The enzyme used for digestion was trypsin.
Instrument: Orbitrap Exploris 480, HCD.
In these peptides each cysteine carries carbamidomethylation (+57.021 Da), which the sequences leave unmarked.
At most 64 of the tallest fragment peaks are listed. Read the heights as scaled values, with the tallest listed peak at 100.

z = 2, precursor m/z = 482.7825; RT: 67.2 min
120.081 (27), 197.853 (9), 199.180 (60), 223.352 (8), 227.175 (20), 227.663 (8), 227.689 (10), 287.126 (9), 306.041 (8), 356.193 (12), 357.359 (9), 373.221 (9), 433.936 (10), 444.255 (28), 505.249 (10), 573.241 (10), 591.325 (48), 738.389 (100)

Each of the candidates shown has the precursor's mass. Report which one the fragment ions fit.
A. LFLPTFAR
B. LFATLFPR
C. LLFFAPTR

Candidate C: LLFFAPTR.

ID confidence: secure
Matched peaks: y6 = 738.39, a2 = 199.18, y5 = 591.33, y4 = 444.26, F immonium = 120.08, b2 = 227.18, y3-NH3 = 356.19, y3 = 373.22